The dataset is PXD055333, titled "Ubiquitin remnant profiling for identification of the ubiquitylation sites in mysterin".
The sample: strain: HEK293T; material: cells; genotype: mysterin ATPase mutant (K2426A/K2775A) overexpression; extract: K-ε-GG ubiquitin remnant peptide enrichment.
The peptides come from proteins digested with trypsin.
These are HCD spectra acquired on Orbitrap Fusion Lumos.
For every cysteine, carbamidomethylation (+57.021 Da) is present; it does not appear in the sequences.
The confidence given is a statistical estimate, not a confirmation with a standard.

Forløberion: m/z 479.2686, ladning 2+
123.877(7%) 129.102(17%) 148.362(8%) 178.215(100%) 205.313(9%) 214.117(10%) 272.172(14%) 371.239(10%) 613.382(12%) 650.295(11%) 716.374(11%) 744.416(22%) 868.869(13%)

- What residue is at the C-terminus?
  It is arginine (R).

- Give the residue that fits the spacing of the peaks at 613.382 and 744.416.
  Spacing 131.034 -> methionine (M), residue mass 131.040.

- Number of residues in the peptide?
  It has 7 residues.

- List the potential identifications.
  #1 VNMK(+114.04)VPR, probability 0.99

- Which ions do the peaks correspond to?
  {"744.416": "y5", "272.172": "y2", "613.382": "y4", "214.117": "b2", "371.239": "y3"}

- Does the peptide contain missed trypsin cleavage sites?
  There are none.

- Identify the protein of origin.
  Transmembrane protein 41B (TMEM41B, Q5BJD5), residues 84 to 90.